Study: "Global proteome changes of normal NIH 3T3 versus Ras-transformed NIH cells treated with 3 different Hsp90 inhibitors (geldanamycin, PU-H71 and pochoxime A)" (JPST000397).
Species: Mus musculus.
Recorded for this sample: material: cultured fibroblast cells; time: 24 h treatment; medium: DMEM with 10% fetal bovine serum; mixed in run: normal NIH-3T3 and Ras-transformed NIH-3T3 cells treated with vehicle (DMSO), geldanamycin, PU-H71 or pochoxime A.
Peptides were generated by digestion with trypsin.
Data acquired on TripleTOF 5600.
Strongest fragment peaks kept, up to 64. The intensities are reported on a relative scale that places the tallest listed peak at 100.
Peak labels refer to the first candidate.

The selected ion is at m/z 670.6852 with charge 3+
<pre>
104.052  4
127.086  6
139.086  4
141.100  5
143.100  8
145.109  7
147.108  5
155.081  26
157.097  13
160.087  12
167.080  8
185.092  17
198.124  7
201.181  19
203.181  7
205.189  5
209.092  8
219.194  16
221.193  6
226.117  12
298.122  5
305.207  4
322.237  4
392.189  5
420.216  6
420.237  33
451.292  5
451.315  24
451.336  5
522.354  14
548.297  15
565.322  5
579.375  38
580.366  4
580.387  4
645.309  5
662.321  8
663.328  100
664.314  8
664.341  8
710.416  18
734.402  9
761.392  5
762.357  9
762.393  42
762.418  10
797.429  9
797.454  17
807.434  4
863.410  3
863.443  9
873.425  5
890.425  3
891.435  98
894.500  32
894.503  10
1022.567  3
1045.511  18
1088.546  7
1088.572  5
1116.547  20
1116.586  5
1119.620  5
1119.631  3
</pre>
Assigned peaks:
b3	663.33
b5	891.44
b4	762.39
y3	579.38
b1	420.24
PG internal	155.08
y1	451.32
b8	1116.55
b7	1045.51
y4	710.42
PS internal	185.09
y5	797.45
b2	548.30
y2	522.35
PS-CO internal	157.10
PGA internal	226.12
y6	894.50
a5	863.44
a4	734.40
PS-H2O internal	167.08
a8	1088.55
PG-CO internal	127.09
y9	1119.62
b3-H2O	645.31
b5-H2O	873.43
imm M	104.05
y8	1022.57
First choice: [+304.2054]-DQDVEPGAPSMGAK[+304.2054]
Estimated confidence: confident, 99%
Formula: C71[13C]14H140N22[15N]2O29S | Calculated mass: 2009.0349 Da | Precursor mass error: -0.6 ppm | Precursor neutral mass: 2009.034 Da